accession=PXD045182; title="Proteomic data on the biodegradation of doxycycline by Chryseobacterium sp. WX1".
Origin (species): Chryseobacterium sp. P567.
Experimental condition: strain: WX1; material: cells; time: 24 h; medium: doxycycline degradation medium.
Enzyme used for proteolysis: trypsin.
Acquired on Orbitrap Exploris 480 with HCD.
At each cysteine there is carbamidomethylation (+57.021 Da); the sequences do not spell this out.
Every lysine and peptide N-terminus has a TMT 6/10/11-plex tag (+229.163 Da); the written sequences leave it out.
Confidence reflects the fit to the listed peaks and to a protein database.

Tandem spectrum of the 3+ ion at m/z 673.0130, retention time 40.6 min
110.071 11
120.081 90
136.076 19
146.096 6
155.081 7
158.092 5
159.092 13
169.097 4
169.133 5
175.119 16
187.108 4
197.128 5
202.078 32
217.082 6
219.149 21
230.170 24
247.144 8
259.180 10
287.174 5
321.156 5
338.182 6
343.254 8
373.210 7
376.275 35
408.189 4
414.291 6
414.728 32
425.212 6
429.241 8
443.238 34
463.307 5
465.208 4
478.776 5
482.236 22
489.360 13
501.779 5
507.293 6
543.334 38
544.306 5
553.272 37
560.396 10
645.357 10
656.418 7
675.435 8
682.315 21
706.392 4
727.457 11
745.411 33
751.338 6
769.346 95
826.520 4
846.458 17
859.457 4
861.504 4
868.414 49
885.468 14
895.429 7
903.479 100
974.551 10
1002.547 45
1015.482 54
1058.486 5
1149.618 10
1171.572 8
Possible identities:
* IAEMATGVFVSEAGSYR, tentative, 50%
* LAEMATGVFVSEAGSYR, tentative, 50%
Mass alone cannot separate the I and L versions.
Neutral mass: 2016.017 Da
Labelled peaks (first sequence): immonium F 120.08 | immonium Y 136.08 | y1-NH3 158.09 | internal VS-H2O 169.10 | y1 175.12 | internal VS 187.11 | internal SE 217.08 | internal VF-CO 219.15 | whole tag 230.17 | internal VF 247.14 | y2-NH3 321.16 | y2 338.18 | b1 343.25 | y3-NH3 408.19 | b2 414.29 | y3 425.21 | y4-NH3 465.21 | y4 482.24 | b3 543.33 | y5 553.27 | y6 682.32 | b5 745.41 | y7-H2O 751.34 | y7 769.35 | b6 846.46 | y8 868.41 | b7-H2O 885.47 | b7 903.48 | a8 974.55 | b8 1002.55 | y9 1015.48 | b9 1149.62 | y11 1171.57